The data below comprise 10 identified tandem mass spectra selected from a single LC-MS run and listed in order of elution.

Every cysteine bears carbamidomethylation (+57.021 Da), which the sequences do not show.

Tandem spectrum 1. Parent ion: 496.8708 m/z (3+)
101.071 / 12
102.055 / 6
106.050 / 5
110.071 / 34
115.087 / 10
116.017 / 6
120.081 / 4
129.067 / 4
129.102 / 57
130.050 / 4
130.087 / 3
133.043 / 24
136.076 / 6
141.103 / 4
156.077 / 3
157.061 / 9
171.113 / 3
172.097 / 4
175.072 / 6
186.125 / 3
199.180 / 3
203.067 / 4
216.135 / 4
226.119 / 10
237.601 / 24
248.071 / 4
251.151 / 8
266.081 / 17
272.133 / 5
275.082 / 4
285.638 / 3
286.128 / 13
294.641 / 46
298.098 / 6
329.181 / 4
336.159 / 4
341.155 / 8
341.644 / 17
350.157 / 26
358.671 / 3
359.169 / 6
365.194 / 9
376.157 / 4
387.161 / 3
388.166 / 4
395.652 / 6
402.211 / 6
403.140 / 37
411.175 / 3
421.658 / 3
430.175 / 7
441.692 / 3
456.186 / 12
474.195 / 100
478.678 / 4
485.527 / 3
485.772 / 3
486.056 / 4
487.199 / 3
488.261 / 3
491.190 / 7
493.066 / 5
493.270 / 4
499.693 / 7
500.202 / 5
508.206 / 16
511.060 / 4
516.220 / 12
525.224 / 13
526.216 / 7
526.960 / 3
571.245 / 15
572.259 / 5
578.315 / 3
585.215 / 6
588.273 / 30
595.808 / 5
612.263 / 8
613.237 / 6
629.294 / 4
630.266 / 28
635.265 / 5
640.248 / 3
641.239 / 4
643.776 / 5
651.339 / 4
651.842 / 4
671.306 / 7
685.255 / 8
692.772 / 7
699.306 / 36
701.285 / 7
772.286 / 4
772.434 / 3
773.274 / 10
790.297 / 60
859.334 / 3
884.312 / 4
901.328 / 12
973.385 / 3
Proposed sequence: SDRDPQCNLHCS [99%]
Error: +1.6 ppm
From protein: SPARC-related modular calcium-binding protein 1 (SMOC1, Q9H4F8)
Protein's organism: Homo sapiens
Matched peaks: 106.050 -> y1 +S; 266.081 -> y2 +C; 403.140 -> y3 +H; 516.220 -> y4 +L; 630.266 -> y5 +N; 790.297 -> y6 +C; 395.652 -> y6++; 508.206 -> y8++ +PQ; 643.776 -> y10++ +RD; 701.285 -> y11++ +D; 203.067 -> b2 +SD; 359.169 -> b3 +R; 474.195 -> b4 +D; 237.601 -> b4++; 571.245 -> b5 +P; 286.128 -> b5++; 699.306 -> b6 +Q; 350.157 -> b6++; 859.334 -> b7 +C; 430.175 -> b7++; 973.385 -> b8 +N; 487.199 -> b8++; 612.263 -> b10++ +LH; 248.071 -> y2-H2O; 613.237 -> y5-NH3; 772.286 -> y6-H2O; 773.274 -> y6-NH3; 901.328 -> y7-NH3; 499.693 -> y8-NH3++; 635.265 -> y10-NH3++; 692.772 -> y11-NH3++; 341.155 -> b3-H2O; 456.186 -> b4-H2O; 341.644 -> b6-NH3++; 421.658 -> b7-NH3++; 478.678 -> b8-NH3++; 175.072 -> a2; 491.190 -> precursor-NH3+++; 226.119 -> internal-PQ; 251.151 -> internal-LH; 272.133 -> internal-DR; 275.082 -> internal-CN; 298.098 -> internal-HC; 365.194 -> internal-NLH; 387.161 -> internal-DRD; 388.166 -> internal-CNL; 525.224 -> internal-CNLH; 101.071 -> Q immonium; 110.071 -> H immonium; 133.043 -> C(cam) immonium

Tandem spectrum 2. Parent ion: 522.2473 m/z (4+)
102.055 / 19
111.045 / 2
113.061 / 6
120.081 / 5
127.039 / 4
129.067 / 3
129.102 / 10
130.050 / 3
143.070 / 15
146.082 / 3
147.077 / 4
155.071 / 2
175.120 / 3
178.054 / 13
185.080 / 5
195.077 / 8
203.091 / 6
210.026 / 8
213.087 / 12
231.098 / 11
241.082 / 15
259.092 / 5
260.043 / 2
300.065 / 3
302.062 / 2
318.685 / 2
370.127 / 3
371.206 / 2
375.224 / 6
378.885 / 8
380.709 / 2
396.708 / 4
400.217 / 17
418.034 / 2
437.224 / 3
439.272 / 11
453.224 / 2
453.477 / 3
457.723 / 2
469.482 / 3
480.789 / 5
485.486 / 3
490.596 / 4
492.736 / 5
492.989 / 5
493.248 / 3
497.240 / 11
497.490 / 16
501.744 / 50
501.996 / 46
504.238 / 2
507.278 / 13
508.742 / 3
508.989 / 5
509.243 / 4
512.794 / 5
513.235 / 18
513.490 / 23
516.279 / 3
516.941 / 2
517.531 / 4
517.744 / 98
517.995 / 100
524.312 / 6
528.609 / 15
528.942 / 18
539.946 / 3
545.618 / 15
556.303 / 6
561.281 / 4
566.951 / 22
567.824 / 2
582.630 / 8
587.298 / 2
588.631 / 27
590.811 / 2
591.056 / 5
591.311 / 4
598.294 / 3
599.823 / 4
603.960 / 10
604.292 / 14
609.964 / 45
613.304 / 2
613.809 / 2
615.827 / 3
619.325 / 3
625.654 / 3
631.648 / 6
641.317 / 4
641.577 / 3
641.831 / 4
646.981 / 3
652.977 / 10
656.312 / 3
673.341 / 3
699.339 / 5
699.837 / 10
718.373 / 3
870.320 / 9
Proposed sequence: EEEDNRDSSM(+15.99)KLSFRAR [99%]
Error: +2.7 ppm
From protein: Chromogranin-A (CHGA, P10645)
Protein's organism: Homo sapiens
Matched peaks: 175.120 -> y1 +R; 318.685 -> y5++; 375.224 -> y6++ +L; 439.272 -> y7++ +K; 512.794 -> y8++ +M(+15.99); 556.303 -> y9++ +S; 371.206 -> y9+++; 599.823 -> y10++ +S; 400.217 -> y10+++; 490.596 -> y12+++ +RD; 528.609 -> y13+++ +N; 566.951 -> y14+++ +D; 609.964 -> y15+++ +E; 457.723 -> y15++++; 652.977 -> y16+++ +E; 259.092 -> b2 +EE; 619.325 -> y5-NH3; 480.789 -> y8-CH4SO++; 567.824 -> y10-CH4SO++; 590.811 -> y10-H2O++; 591.311 -> y10-NH3++; 241.082 -> b2-H2O; 370.127 -> b3-H2O; 870.320 -> b7-H2O; 102.055 -> a1; 231.098 -> a2; 517.744 -> precursor-H2O++++; 517.995 -> precursor-NH3++++; 120.081 -> F immonium; 528.942 -> y13+++ 13C

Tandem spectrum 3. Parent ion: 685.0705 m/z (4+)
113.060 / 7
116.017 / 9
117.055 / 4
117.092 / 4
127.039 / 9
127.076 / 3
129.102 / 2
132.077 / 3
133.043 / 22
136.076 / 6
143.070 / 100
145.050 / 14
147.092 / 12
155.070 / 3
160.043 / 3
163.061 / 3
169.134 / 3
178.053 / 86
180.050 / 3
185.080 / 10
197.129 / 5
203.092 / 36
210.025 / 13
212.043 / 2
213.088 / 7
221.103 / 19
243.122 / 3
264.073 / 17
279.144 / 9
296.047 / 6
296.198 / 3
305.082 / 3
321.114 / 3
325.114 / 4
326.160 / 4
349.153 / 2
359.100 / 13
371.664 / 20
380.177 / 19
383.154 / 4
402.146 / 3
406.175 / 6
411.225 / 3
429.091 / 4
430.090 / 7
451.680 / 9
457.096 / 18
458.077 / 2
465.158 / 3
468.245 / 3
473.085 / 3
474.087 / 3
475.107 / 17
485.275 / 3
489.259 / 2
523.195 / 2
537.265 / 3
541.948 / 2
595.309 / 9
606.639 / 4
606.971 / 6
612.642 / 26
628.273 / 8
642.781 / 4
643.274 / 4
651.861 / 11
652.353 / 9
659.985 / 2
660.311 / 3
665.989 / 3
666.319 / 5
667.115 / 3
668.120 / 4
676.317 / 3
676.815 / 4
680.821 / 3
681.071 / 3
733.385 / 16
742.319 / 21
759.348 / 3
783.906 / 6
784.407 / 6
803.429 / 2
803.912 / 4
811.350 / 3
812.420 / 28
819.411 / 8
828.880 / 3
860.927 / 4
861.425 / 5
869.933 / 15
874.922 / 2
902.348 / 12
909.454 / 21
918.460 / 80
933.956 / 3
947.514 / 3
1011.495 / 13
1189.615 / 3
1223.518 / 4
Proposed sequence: VPVDGCNCPDGTYLNQKGECVRKA [98%]
Error: +4.0 ppm
From protein: Mucin-6 (MUC6, Q6W4X9)
Protein's organism: Homo sapiens
Matched peaks: 819.411 -> y7; 947.514 -> y8 +K; 1189.615 -> y10 +NQ; 595.309 -> y10++; 651.861 -> y11++ +L; 733.385 -> y12++ +Y; 489.259 -> y12+++; 783.906 -> y13++ +T; 812.420 -> y14++ +G; 541.948 -> y14+++; 869.933 -> y15++ +D; 918.460 -> y16++ +P; 612.642 -> y16+++; 665.989 -> y17+++ +C; 197.129 -> b2 +VP; 296.198 -> b3 +V; 411.225 -> b4 +D; 468.245 -> b5 +G; 628.273 -> b6 +C; 742.319 -> b7 +N; 902.348 -> b8 +C; 803.912 -> y14-NH3++; 860.927 -> y15-H2O++; 861.425 -> y15-NH3++; 909.454 -> y16-H2O++; 169.134 -> a2; 680.821 -> precursor-NH3++++; 133.043 -> C(cam) immonium; 136.076 -> Y immonium; 666.319 -> y17+++ 13C; 681.071 -> precursor-NH3++++ 13C; 784.407 -> y13++ 13C

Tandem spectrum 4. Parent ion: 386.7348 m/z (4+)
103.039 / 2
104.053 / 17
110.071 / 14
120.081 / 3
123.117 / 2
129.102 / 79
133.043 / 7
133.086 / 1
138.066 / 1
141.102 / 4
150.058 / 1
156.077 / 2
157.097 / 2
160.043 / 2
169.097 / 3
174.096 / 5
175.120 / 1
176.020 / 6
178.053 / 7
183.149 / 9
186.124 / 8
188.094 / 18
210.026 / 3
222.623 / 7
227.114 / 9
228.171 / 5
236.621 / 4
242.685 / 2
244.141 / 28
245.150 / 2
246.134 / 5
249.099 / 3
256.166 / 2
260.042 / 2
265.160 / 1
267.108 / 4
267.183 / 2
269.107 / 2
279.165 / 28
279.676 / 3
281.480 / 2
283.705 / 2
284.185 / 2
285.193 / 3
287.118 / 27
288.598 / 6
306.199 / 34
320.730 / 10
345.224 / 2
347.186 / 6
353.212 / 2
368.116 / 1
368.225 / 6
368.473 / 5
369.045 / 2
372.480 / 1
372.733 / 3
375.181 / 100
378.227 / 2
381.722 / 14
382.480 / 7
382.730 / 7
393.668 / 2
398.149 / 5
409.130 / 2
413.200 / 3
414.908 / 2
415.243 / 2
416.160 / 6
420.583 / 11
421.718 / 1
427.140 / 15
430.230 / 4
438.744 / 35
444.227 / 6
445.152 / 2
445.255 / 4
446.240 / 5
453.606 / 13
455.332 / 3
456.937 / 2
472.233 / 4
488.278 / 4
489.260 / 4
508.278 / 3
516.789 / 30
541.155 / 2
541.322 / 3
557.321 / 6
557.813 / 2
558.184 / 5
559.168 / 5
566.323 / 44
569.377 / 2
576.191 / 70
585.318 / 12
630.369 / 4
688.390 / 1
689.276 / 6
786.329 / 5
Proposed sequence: GKVKVGVNGFGRIGR [99%]
Error: -0.4 ppm
From protein: Glyceraldehyde-3-phosphate dehydrogenase (GAPDH, P04406)
Protein's organism: Homo sapiens
Matched peaks: 175.120 -> y1 +R; 345.224 -> y3 +IG; 279.676 -> y5++ +GR; 353.212 -> y6++ +F; 381.722 -> y7++ +G; 438.744 -> y8++ +N; 488.278 -> y9++ +V; 516.789 -> y10++ +G; 566.323 -> y11++ +V; 630.369 -> y12++ +K; 420.583 -> y12+++; 453.606 -> y13+++ +V; 372.480 -> y14++++ +K; 186.124 -> b2 +GK; 285.193 -> b3 +V; 569.377 -> b6 +KVG; 541.322 -> y5-NH3; 688.390 -> y6-NH3; 430.230 -> y8-NH3++; 508.278 -> y10-NH3++; 557.813 -> y11-NH3++; 169.097 -> b2-NH3; 267.183 -> b3-H2O; 382.480 -> precursor-NH3++++; 256.166 -> internal-VGV; 455.332 -> internal-KVKV; 120.081 -> F immonium; 382.730 -> precursor-NH3++++ 13C

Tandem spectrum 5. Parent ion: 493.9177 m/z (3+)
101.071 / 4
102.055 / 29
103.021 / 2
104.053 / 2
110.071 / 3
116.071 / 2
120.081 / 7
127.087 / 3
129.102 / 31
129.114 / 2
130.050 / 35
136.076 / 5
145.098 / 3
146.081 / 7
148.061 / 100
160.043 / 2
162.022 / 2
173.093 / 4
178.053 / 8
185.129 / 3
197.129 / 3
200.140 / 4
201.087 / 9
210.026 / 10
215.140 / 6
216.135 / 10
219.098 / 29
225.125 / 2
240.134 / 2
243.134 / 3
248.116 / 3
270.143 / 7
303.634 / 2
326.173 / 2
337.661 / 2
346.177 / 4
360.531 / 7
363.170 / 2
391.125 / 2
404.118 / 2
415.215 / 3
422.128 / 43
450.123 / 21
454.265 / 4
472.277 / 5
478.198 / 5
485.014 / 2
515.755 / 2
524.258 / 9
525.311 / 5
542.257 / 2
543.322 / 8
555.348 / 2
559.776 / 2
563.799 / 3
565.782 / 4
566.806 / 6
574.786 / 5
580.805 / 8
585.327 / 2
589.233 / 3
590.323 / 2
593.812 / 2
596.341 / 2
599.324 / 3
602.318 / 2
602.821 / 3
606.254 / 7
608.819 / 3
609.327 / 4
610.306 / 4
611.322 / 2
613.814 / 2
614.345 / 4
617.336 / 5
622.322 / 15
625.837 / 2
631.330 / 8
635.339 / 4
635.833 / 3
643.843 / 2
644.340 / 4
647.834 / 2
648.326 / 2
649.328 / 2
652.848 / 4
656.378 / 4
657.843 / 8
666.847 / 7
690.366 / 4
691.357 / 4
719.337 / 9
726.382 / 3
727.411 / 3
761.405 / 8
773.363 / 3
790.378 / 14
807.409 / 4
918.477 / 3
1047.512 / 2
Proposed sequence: SKM(+15.99)DQLAKELTAE [99%]
Error: +1.8 ppm
From protein: Chromogranin-A (CHGA, P10645)
Protein's organism: Homo sapiens
Matched peaks: 148.061 -> y1 +E; 219.098 -> y2 +A; 690.366 -> y6; 761.405 -> y7 +A; 216.135 -> b2 +SK; 363.170 -> b3 +M(+15.99); 478.198 -> b4 +D; 606.254 -> b5 +Q; 303.634 -> b5++; 719.337 -> b6 +L; 790.378 -> b7 +A; 918.477 -> b8 +K; 1047.512 -> b9 +E; 524.258 -> b9++; 580.805 -> b10++ +L; 631.330 -> b11++ +T; 666.847 -> b12++ +A; 130.050 -> y1-H2O; 201.087 -> y2-H2O; 415.215 -> y4-H2O; 542.257 -> b5-CH4SO; 589.233 -> b5-NH3; 726.382 -> b7-CH4SO; 515.755 -> b9-NH3++; 622.322 -> b11-H2O++; 657.843 -> b12-H2O++; 145.098 -> internal-TA-CO; 173.093 -> internal-TA; 185.129 -> internal-LA; 197.129 -> internal-LT-H2O; 200.140 -> internal-AK; 215.140 -> internal-LT; 225.125 -> internal-EL-H2O; 243.134 -> internal-EL; 391.125 -> internal-M(+15.99)DQ; 472.277 -> internal-KELT; 101.071 -> Q immonium; 102.055 -> E immonium; 104.053 -> M immonium

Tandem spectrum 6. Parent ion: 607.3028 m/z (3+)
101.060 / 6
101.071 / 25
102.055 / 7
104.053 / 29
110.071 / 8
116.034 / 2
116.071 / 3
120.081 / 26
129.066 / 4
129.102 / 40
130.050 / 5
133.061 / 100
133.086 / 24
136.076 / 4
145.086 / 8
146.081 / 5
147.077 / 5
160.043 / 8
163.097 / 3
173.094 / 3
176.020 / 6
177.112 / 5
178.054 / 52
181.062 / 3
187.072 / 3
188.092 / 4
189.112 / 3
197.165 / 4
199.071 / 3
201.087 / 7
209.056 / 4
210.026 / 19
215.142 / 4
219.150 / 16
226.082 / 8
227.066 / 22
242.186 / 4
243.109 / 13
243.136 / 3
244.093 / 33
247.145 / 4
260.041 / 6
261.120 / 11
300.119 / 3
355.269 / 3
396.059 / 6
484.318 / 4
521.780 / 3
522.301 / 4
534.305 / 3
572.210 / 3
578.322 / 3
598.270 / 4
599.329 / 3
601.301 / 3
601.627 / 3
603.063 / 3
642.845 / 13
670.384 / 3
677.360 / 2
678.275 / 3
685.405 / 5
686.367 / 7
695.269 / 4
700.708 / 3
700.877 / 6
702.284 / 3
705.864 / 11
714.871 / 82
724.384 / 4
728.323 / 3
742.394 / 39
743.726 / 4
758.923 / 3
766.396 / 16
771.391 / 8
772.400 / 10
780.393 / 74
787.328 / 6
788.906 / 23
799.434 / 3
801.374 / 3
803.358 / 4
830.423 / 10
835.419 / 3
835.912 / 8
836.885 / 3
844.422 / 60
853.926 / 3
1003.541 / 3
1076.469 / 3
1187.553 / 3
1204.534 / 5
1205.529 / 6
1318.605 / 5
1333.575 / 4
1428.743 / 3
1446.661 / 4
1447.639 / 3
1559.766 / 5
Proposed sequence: KLLEGEESRLESGMQN [99%]
Error: +4.6 ppm
From protein: Keratin, type II cytoskeletal 8 (KRT8, P05787)
Protein's organism: Homo sapiens
Matched peaks: 133.061 -> y1 +N; 261.120 -> y2 +Q; 242.186 -> b2 +KL; 355.269 -> b3 +L; 484.318 -> b4 +E; 670.384 -> b6 +GE; 799.434 -> b7 +E; 521.780 -> b9++ +SR; 578.322 -> b10++ +L; 642.845 -> b11++ +E; 686.367 -> b12++ +S; 1428.743 -> b13 +G; 714.871 -> b13++; 1559.766 -> b14 +M; 780.393 -> b14++; 844.422 -> b15++ +Q; 116.034 -> y1-NH3; 243.109 -> y2-H2O; 244.093 -> y2-NH3; 677.360 -> b12-H2O++; 705.864 -> b13-H2O++; 771.391 -> b14-H2O++; 835.419 -> b15-H2O++; 835.912 -> b15-NH3++; 601.301 -> precursor-H2O+++; 601.627 -> precursor-NH3+++; 187.072 -> internal-EG; 243.136 -> internal-LE; 101.071 -> Q immonium; 102.055 -> E immonium; 104.053 -> M immonium

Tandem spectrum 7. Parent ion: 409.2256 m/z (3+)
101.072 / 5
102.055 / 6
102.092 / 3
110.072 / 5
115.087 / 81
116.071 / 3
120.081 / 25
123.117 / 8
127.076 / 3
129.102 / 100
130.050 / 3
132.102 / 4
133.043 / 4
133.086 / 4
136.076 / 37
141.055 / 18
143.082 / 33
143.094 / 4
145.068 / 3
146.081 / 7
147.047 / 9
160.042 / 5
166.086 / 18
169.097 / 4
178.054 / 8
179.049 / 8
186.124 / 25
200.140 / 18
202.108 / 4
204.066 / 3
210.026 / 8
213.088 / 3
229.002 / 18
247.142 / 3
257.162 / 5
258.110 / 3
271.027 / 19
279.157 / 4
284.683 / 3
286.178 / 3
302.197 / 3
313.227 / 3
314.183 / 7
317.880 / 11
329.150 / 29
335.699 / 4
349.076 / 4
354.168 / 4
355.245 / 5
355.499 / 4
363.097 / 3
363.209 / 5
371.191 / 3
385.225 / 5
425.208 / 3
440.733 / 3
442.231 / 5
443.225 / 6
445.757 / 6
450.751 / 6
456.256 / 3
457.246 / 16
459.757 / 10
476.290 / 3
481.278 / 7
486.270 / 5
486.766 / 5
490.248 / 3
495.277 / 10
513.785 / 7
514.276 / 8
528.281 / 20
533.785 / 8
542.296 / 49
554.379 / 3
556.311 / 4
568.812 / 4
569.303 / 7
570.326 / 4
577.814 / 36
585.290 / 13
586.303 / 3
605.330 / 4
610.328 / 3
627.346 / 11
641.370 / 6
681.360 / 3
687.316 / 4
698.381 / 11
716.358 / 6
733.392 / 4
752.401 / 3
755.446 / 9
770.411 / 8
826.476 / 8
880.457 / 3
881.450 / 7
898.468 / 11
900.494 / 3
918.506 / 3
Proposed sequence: AAGKQELAKYF [99%]
Error: +3.8 ppm
From protein: Somatostatin (SST, P61278)
Protein's organism: Homo sapiens
Matched peaks: 166.086 -> y1 +F; 329.150 -> y2 +Y; 457.246 -> y3 +K; 528.281 -> y4 +A; 641.370 -> y5 +L; 770.411 -> y6 +E; 898.468 -> y7 +Q; 513.785 -> y8++ +K; 542.296 -> y9++ +G; 577.814 -> y10++ +A; 143.082 -> b2 +AA; 456.256 -> b5 +GKQ; 698.381 -> b7 +EL; 880.457 -> y7-H2O; 881.450 -> y7-NH3; 440.733 -> y7-H2O++; 533.785 -> y9-NH3++; 568.812 -> y10-H2O++; 569.303 -> y10-NH3++; 681.360 -> b7-NH3; 752.401 -> b8-NH3; 115.087 -> a2; 186.124 -> internal-GK; 200.140 -> internal-AK; 257.162 -> internal-KQ; 258.110 -> internal-QE; 313.227 -> internal-LAK; 314.183 -> internal-GKQ; 371.191 -> internal-QEL; 442.231 -> internal-QELA; 443.225 -> internal-GKQE; 476.290 -> internal-LAKY; 101.072 -> Q immonium; 102.055 -> E immonium; 120.081 -> F immonium; 136.076 -> Y immonium

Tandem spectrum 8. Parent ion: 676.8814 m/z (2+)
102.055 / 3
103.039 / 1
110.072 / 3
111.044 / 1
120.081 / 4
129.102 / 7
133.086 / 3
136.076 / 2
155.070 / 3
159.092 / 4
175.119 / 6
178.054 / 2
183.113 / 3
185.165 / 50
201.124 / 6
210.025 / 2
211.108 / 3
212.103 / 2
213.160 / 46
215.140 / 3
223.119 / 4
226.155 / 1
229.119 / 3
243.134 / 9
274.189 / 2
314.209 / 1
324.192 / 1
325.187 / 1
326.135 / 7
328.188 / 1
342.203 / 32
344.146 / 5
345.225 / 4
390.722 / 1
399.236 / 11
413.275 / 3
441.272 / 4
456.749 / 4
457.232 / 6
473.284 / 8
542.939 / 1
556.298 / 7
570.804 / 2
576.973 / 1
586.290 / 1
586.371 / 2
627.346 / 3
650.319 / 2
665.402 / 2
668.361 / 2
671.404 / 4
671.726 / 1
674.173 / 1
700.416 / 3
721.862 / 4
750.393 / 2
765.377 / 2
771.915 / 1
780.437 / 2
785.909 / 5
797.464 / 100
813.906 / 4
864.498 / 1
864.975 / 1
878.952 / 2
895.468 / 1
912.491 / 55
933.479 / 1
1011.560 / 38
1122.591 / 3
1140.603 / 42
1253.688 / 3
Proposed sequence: VLEVDPNIQAVR [99%]
Error: +1.7 ppm
From protein: Keratin, type II cytoskeletal 8 (KRT8, P05787)
Protein's organism: Homo sapiens
Matched peaks: 175.119 -> y1 +R; 274.189 -> y2 +V; 345.225 -> y3 +A; 473.284 -> y4 +Q; 586.371 -> y5 +I; 700.416 -> y6 +N; 797.464 -> y7 +P; 399.236 -> y7++; 912.491 -> y8 +D; 456.749 -> y8++; 1011.560 -> y9 +V; 1140.603 -> y10 +E; 570.804 -> y10++; 1253.688 -> y11 +L; 627.346 -> y11++; 213.160 -> b2 +VL; 342.203 -> b3 +E; 441.272 -> b4 +V; 556.298 -> b5 +D; 780.437 -> y7-NH3; 390.722 -> y7-NH3++; 895.468 -> y8-NH3; 1122.591 -> y10-H2O; 324.192 -> b3-H2O; 185.165 -> a2; 314.209 -> a3; 413.275 -> a4; 201.124 -> internal-EV-CO; 211.108 -> internal-EV-H2O; 212.103 -> internal-PN; 215.140 -> internal-LE-CO; 229.119 -> internal-EV; 243.134 -> internal-LE; 325.187 -> internal-PNI; 326.135 -> internal-EVD-H2O; 344.146 -> internal-EVD; 457.232 -> internal-LEVD; 102.055 -> E immonium

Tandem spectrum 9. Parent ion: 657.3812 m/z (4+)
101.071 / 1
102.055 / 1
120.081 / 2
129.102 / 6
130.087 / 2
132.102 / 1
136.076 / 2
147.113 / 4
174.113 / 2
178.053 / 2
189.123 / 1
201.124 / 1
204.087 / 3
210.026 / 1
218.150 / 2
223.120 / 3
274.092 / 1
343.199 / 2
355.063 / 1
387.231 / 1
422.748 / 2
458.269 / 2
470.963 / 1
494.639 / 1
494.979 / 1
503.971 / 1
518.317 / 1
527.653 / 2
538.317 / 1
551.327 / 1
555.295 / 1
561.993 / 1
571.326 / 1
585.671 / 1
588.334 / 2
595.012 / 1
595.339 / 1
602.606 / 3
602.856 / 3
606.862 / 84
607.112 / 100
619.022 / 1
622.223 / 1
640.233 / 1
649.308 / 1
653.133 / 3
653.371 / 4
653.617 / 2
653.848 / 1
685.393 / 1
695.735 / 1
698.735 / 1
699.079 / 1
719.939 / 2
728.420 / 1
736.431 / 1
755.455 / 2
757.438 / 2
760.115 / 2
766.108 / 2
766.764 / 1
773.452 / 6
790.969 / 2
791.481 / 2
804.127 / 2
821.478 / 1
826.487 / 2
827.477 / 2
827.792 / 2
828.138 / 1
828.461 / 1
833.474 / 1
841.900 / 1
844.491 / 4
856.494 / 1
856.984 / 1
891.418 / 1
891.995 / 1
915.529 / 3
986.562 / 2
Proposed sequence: SDPRLRQFLQKSLAAAAGKQELAK [90%]
Error: +9.2 ppm
From protein: Somatostatin (SST, P61278)
Protein's organism: Homo sapiens
Matched peaks: 147.113 -> y1 +K; 218.150 -> y2 +A; 588.334 -> y5 +QEL; 773.452 -> y7 +GK; 387.231 -> y7++; 844.491 -> y8 +A; 422.748 -> y8++; 915.529 -> y9 +A; 458.269 -> y9++; 986.562 -> y10 +A; 757.438 -> y15++; 606.862 -> y22++++; 685.393 -> b11++; 856.494 -> b15++; 571.326 -> b15+++; 891.995 -> b16++ +A; 595.012 -> b16+++; 827.477 -> b23+++; 129.102 -> y1-H2O; 130.087 -> y1-NH3; 201.124 -> y2-NH3; 755.455 -> y7-H2O; 826.487 -> y8-H2O; 101.071 -> Q immonium; 102.055 -> E immonium; 120.081 -> F immonium; 607.112 -> y22++++ 13C

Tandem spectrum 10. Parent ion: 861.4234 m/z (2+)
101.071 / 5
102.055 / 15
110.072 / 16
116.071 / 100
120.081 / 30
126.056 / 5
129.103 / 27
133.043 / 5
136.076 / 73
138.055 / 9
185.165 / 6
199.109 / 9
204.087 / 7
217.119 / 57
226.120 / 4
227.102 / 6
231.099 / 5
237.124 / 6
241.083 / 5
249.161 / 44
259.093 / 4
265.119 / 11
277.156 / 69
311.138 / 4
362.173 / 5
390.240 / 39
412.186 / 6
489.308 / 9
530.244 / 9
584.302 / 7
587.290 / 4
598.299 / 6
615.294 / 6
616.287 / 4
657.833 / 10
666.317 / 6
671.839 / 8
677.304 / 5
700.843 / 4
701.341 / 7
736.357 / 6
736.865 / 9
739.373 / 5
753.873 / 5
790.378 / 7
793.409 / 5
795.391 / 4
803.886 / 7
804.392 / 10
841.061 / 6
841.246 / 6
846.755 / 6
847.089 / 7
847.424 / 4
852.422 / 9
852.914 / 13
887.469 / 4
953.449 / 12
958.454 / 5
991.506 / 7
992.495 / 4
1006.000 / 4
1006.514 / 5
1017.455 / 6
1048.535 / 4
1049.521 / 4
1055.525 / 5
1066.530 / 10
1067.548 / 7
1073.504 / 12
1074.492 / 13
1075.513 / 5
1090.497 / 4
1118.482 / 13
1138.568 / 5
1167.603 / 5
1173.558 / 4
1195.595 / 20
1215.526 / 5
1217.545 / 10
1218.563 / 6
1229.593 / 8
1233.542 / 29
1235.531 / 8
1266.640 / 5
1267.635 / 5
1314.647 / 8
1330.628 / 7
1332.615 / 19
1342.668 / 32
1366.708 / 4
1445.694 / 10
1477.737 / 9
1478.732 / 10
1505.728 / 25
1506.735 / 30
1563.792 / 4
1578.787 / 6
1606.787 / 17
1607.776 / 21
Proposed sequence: LYLVCGERGFFYTP [99%]
Error: +2.3 ppm
Matched peaks: 116.071 -> y1 +P; 217.119 -> y2 +T; 1073.504 -> y9; 1233.542 -> y10 +C; 1332.615 -> y11 +V; 1445.694 -> y12 +L; 277.156 -> b2 +LY; 390.240 -> b3 +L; 489.308 -> b4 +V; 991.506 -> b8; 1048.535 -> b9 +G; 1195.595 -> b10 +F; 598.299 -> b10++; 1342.668 -> b11 +F; 671.839 -> b11++; 1505.728 -> b12 +Y; 1606.787 -> b13 +T; 803.886 -> b13++; 199.109 -> y2-H2O; 362.173 -> y3-H2O; 1215.526 -> y10-H2O; 249.161 -> a2; 1167.603 -> a10; 1477.737 -> a12; 1578.787 -> a13; 852.422 -> precursor-H2O++; 852.914 -> precursor-NH3++; 237.124 -> internal-YT-CO; 265.119 -> internal-YT; 311.138 -> internal-FY; 412.186 -> internal-FYT; 102.055 -> E immonium; 120.081 -> F immonium; 133.043 -> C(cam) immonium; 136.076 -> Y immonium; 804.392 -> b13++ 13C; 1478.732 -> a12 13C; 1506.735 -> b12 13C

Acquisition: Taxon: Homo sapiens. Human ileum-derived organoids with doxycycline-inducible NEUROG3 were differentiated into enteroendocrine cells to study prohormone processing. CRISPR-Cas9 knockouts of hormone-processing proteases (PCSK1, PCSK2, PCSK1/PCSK2, CPE, CPB1 and others) were compared with parental and wild-type sibling clones by peptidomics of intracellular lysates and stimulated secretomes, in technical triplicates. Lysates: urea lysis, methanol/chloroform peptide extraction; supernatants acidified. Reduction/alkylation, Oasis HLB SPE. Nano-LC C18 (Poroshell 50 cm), 95 min gradient, Orbitrap Exploris 480 DDA, stepped HCD. The sample: genotype: wild type. The peptides were analyzed without enzymatic digestion. The measurements were made on Orbitrap Exploris 480.